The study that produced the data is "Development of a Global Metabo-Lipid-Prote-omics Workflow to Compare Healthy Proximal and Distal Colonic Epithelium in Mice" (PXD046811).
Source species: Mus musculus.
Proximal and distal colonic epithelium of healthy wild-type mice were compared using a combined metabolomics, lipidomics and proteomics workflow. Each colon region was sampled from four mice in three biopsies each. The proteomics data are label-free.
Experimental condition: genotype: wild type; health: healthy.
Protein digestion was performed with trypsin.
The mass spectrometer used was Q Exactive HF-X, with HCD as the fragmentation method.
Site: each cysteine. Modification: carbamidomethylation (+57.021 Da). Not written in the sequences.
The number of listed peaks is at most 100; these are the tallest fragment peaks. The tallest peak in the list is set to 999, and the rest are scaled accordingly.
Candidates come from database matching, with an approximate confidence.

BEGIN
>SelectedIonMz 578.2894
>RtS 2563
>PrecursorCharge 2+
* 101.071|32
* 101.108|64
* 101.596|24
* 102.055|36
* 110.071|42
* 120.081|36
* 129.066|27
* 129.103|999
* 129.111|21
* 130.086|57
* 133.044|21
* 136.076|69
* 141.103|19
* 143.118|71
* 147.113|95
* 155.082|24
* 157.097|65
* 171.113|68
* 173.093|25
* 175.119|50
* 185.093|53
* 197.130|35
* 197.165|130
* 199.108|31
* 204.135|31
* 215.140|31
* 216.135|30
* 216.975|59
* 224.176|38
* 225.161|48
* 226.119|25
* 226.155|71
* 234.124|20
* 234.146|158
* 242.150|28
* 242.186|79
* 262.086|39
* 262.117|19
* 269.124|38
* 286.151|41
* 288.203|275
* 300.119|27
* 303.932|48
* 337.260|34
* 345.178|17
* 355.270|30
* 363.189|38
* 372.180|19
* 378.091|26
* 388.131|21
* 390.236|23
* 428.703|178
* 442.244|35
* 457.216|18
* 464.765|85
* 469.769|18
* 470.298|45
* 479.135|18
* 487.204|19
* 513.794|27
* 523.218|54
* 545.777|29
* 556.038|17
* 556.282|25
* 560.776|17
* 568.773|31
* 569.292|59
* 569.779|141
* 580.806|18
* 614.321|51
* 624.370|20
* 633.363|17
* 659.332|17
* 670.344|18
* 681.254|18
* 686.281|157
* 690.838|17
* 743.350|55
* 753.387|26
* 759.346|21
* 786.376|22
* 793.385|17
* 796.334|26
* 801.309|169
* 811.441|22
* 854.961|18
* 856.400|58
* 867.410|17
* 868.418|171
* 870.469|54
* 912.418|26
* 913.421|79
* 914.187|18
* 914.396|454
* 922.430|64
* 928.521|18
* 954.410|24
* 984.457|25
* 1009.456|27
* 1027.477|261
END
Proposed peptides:
1. KLLDYCESK (prob. 99%)
Mods: only the fixed ones
Elemental formula: C50H82N12O17S
Calculated monoisotopic mass: 1154.5642 Da
Error: +0.1 ppm
Matched intensity: 53%
Order taken from the database: none
Interpreted peaks: 147.11 y1 | 234.15 y2 | 363.19 y3 | 523.22 y4 | 262.12 y4²⁺ | 686.28 y5 | 801.31 y6 | 914.40 y7 | 1027.48 y8 | 242.19 b2 | 355.27 b3 | 470.30 b4 | 633.36 b5 | 793.39 b6 | 922.43 b7 | 1009.46 b8 | 129.10 y1-H2O | 130.09 y1-NH3 | 216.14 y2-H2O | 345.18 y3-H2O | 224.18 b2-H2O | 225.16 b2-NH3 | 337.26 b3-H2O | 101.11 a1 | 569.29 precursor-H2O²⁺ | 569.78 precursor-NH3²⁺ | 102.06 imm(E) | 133.04 imm(C(cam)) | 136.08 imm(Y)